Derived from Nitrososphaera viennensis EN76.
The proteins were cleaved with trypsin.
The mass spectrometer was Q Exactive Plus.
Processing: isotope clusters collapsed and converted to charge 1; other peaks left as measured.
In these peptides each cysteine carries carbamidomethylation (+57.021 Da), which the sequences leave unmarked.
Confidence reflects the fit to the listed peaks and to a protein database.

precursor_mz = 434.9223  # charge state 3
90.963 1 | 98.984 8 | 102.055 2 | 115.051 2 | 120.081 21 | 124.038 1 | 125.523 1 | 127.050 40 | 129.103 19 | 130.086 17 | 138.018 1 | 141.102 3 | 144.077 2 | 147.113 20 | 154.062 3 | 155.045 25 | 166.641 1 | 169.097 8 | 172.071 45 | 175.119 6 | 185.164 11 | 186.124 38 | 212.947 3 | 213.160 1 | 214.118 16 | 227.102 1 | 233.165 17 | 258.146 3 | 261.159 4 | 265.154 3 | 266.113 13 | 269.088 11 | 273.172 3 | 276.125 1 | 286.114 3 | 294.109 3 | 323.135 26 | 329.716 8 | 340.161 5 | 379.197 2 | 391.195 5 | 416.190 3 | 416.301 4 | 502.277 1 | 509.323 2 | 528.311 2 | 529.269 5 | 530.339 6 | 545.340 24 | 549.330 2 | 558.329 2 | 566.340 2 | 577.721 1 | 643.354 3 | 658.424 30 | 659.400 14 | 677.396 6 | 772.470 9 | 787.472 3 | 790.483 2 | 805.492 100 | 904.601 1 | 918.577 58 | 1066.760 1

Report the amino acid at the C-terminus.
Lysine (K).

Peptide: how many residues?
11 residues long.

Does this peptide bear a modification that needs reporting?
No reportable modification.

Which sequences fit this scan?
GNNVLFIRLEK, probability 0.99

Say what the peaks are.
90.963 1 unassigned | 98.984 8 unassigned | 102.055 2 immonium E | 115.051 2 unassigned | 120.081 21 immonium F | 124.038 1 unassigned | 125.523 1 unassigned | 127.050 40 unassigned | 129.103 19 y1-H2O+ | 130.086 17 y1-NH3+ | 138.018 1 unassigned | 141.102 3 unassigned | 144.077 2 a2+ | 147.113 20 y1+ | 154.062 3 b2-H2O+ | 155.045 25 b2-NH3+ | 166.641 1 unassigned | 169.097 8 unassigned | 172.071 45 b2+ | 175.119 6 unassigned | 185.164 11 int VL-CO | 186.124 38 int NV-CO | 212.947 3 unassigned | 213.160 1 int VL | 214.118 16 int NV | 227.102 1 unassigned | 233.165 17 int LF-CO | 258.146 3 y2-H2O+ | 261.159 4 int LF | 265.154 3 unassigned | 266.113 13 unassigned | 269.088 11 b3-NH3+ | 273.172 3 y4++ | 276.125 1 unassigned | 286.114 3 b3+ | 294.109 3 unassigned | 323.135 26 unassigned | 329.716 8 y5++ | 340.161 5 unassigned | 379.197 2 unassigned | 391.195 5 unassigned | 416.190 3 unassigned | 416.301 4 unassigned | 502.277 1 unassigned | 509.323 2 y8++ | 528.311 2 y4-NH3+ | 529.269 5 unassigned | 530.339 6 unassigned | 545.340 24 y4+ | 549.330 2 unassigned | 558.329 2 unassigned | 566.340 2 y9++ | 577.721 1 unassigned | 643.354 3 unassigned | 658.424 30 y5+ | 659.400 14 unassigned | 677.396 6 unassigned | 772.470 9 unassigned | 787.472 3 y6-H2O+ | 790.483 2 unassigned | 805.492 100 y6+ | 904.601 1 unassigned | 918.577 58 y7+ | 1066.760 1 unassigned